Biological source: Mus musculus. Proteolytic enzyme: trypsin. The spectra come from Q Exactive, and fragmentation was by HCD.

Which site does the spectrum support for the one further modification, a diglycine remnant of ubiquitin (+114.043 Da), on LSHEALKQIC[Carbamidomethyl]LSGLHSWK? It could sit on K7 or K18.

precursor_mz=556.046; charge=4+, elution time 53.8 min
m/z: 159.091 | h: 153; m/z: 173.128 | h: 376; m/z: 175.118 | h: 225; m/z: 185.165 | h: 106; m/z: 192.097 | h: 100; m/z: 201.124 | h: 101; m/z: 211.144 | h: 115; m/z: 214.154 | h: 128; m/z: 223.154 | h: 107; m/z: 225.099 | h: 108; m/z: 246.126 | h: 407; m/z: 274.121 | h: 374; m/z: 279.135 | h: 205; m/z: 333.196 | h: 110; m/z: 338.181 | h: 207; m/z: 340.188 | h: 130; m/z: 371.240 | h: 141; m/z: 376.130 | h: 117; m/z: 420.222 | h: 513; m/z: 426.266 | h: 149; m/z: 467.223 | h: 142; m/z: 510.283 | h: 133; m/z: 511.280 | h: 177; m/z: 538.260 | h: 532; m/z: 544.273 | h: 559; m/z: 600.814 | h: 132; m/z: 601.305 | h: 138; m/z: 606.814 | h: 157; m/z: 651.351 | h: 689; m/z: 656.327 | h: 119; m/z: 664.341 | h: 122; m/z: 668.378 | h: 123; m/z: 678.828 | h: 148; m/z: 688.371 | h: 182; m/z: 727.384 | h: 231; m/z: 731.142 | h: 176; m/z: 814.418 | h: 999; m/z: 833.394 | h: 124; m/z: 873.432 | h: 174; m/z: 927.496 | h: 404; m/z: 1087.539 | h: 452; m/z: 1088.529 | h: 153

y3 at 420.222, y9++ at 544.273 and y7 at 814.418 will fit K7 but will not fit K18. The position is K7, as in LSHEALK[GG]QIC[Carbamidomethyl]LSGLHSWK.

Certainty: very strong
What each peak is: immonium W 159.09, a2 173.13, b2 201.12, int SH 225.10, int IC[Carbamidomethyl]-CO 246.13, int IC[Carbamidomethyl] 274.12, y2 333.20, b3 338.18, y3 420.22, b4 467.22, b8++ 511.28, b5 538.26, y9++ 544.27, y10++ 600.81, b15+++ 601.31, b6 651.35, y11-NH3++ 656.33, y6 727.38, y7 814.42, y8 927.50, y9 1087.54